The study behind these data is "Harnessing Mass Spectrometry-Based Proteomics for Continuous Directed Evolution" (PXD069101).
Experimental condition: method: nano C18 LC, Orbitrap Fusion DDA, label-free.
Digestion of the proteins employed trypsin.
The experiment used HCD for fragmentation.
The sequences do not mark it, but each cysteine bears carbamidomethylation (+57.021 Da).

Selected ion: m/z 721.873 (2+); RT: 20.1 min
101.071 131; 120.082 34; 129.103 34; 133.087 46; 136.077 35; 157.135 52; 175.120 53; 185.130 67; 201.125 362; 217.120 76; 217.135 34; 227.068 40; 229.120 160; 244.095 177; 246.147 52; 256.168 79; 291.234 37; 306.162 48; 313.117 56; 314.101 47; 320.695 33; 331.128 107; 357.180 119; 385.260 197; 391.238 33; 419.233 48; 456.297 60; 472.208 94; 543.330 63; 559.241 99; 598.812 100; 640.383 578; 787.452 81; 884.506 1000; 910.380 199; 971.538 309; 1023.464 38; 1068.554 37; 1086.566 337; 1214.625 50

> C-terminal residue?
Arginine (R).

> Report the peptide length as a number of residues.
It has 13 residues.

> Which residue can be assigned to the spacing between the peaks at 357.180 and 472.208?
A gap of 115.028 fits aspartate (D), residue mass 115.027.

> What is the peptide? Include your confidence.
DLQDSPFPSAPLR
Estimated probability: 99%

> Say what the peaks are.
* 884.506 = y8
* 640.383 = y6
* 201.125 = a2
* 1086.566 = y10
* 971.538 = y9
* 385.260 = y3
* 244.095 = int(QD)
* 229.120 = b2
* 101.071 = imm. Q
* 357.180 = b3
* 331.128 = int(QDS)
* 598.812 = y11-H2O^2
* 559.241 = b5
* 472.208 = b4
* 787.452 = y7
* 543.330 = y5
* 456.297 = y4
* 313.117 = int(QDS-H2O)
* 175.120 = y1
* 1214.625 = y11
* 1068.554 = y10-H2O
* 120.082 = imm. F
* 320.695 = y6^2

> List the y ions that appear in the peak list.
y1, y3, y4, y5, y6, y7, y8, y9, y10 and y11.

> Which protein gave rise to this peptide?
F-actin-capping protein subunit beta (CAP2, P13517), residues 88 to 100.

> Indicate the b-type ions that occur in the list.
b2, b3, b4 and b5.

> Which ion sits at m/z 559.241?
m/z 559.241 is identified as b5, representing the first 5 residues (DLQDS), charge 1+.